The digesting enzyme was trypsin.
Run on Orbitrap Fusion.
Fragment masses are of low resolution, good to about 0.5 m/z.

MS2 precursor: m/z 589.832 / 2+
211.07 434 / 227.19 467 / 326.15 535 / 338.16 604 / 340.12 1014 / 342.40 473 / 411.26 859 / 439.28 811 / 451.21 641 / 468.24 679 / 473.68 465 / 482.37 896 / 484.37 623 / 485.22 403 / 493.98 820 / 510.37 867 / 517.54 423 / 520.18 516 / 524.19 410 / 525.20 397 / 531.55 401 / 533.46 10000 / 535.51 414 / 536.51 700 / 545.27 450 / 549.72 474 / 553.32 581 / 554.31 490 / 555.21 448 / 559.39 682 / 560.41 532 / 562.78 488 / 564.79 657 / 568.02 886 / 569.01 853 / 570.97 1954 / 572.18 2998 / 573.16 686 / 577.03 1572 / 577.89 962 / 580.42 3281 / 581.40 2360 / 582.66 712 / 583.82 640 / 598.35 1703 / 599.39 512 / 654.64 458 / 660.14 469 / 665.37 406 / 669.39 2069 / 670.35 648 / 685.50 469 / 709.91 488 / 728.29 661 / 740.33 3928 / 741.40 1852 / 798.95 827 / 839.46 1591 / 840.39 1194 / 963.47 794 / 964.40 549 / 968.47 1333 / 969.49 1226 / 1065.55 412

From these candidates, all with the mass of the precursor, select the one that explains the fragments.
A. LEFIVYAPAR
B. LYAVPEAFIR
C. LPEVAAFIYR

Which one? C, LPEVAAFIYR. b and y ion matches: 3 for A, 2 for B and 16 for C.

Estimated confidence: firm
Interpreted peaks:
- 533.46: y_9^2
- 740.33: y_6
- 669.39: y_5
- 741.40: y_6 isotope
- 598.35: y_4
- 839.46: y_7
- 968.47: y_8
- 340.12: b_3
- 482.37: a_5
- 510.37: b_5
- 411.26: a_4
- 439.28: b_4
- 728.29: b_7
- 670.35: y_5 isotope
- 451.21: y_3
- 338.16: y_2
- 553.32: a_6
- 599.39: y_4 isotope
- 211.07: b_2
- 1065.55: y_9